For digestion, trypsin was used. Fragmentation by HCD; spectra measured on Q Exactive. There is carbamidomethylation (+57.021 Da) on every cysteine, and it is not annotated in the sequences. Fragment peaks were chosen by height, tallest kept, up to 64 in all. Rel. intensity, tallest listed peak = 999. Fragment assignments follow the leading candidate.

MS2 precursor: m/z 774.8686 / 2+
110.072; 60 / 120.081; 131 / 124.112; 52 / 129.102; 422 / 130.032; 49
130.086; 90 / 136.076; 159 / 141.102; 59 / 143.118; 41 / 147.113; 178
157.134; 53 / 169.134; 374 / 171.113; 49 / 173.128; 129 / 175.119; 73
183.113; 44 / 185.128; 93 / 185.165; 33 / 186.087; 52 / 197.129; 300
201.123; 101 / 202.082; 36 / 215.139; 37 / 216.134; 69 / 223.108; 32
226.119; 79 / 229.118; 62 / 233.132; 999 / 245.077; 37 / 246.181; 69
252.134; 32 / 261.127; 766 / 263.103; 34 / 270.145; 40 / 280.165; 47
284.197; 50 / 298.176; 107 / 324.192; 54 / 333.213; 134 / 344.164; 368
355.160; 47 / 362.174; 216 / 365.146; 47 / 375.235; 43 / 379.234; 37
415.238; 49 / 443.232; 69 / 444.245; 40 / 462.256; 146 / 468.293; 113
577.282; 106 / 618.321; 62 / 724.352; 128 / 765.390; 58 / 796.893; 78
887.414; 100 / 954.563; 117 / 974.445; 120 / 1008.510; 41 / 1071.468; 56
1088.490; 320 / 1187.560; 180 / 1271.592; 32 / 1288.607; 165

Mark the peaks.
120.081 [Imm-F], 129.102 [y_1-H2O], 130.086 [y_1-NH3], 136.076 [Imm-Y], 147.113 [y_1], 173.128 [int(TV-CO)], 183.113 [int(TV-H2O)], 197.129 [b_2-CH4SO], 201.123 [int(TV)], 202.082 [int(NS)], 215.139 [int(LT)], 233.132 [a_2], 245.077 [int(DE)], 246.181 [y_2], 261.127 [b_2], 263.103 [int(FD)], 298.176 [b_3-CH4SO], 333.213 [y_3], 344.164 [b_3-H2O], 362.174 [b_3], 365.146 [int(NSY)], 443.232 [b_4-H2O], 444.245 [y_4-H2O], 462.256 [y_4], 577.282 [y_5], 724.352 [y_6], 887.414 [y_7], 974.445 [y_8], 1071.468 [y_9-NH3], 1088.490 [y_9], 1187.560 [y_10], 1288.607 [y_11]

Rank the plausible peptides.
M(ox)LTVNSYFDESVK, 99%

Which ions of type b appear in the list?
b2 and b3.

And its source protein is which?
Pyrimidine/purine nucleoside phosphorylase (ppnP, B6ERS6), residues 1 to 13.